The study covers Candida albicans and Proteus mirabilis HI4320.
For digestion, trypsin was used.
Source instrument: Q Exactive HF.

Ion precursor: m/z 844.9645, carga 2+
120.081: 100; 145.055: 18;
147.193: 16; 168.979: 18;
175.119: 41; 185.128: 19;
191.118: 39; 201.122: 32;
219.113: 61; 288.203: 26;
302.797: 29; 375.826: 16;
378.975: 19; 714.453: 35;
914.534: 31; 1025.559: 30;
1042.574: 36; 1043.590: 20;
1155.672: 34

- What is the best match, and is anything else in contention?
  FALSDIQAEAILELR
Match probability: 99%
Other possibilities: none in contention

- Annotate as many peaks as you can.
  - imm. F, 120.081
- y1, 175.119
- internal-AL, 185.128
- a2, 191.118
- internal-LS, 201.122
- b2, 219.113
- y2, 288.203
- y6, 714.453
- y8, 914.534
- y9-NH3, 1025.559
- y10, 1155.672

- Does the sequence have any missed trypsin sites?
  No site was missed.

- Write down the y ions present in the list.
  y1, y2, y6, y8 and y10.

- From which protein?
  DNA topoisomerase 4 subunit A (parC, B4F2J2, Proteus mirabilis), residues 411 to 425.